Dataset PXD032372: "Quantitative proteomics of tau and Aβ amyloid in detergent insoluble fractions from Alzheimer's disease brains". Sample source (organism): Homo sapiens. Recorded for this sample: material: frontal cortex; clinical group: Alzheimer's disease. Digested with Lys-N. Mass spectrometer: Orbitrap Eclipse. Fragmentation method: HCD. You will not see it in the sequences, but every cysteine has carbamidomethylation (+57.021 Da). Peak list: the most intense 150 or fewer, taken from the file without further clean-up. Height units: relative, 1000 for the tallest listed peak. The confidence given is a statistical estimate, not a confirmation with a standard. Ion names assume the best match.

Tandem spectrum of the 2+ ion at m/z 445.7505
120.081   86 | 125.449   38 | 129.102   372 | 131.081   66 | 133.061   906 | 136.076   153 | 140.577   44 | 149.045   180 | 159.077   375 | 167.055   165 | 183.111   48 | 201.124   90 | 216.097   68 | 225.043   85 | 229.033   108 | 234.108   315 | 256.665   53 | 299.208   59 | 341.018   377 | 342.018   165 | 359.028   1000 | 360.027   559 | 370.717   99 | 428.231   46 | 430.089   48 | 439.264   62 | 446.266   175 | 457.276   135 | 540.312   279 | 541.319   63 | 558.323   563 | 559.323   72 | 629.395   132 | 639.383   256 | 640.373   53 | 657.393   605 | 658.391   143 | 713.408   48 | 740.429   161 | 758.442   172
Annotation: 131.081 [int SA-CO]; 133.061 [y2]; 159.077 [int SA]; 183.111 [int LS-H2O]; 201.124 [int LS]; 216.097 [y3-H2O]; 234.108 [y3]; 299.208 [b3]; 370.717 [b8-H2O²⁺]; 439.264 [b5-H2O]; 457.276 [b5]; 540.312 [b6-H2O]; 541.319 [b6-H2O iso1]; 558.323 [b6]; 559.323 [b6 iso1]; 629.395 [a7]; 639.383 [b7-H2O]; 657.393 [b7]; 658.391 [b7 iso1]; 740.429 [b8-H2O]; 758.442 [b8]
Possible identities:
1. KGLSATVTGG: confident, 99%
Elemental formula: C37H67N11O14 | Backbone bonds with an ion: 5 of 9 | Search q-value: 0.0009 | Protein match: Myelin proteolipid protein (PLP1, P60201) | Organism: Homo sapiens | Measured neutral mass: 889.486 Da | Specificity: one end was not made by the enzyme | Order not fixed by the main ion series: K1-L3, S4-A5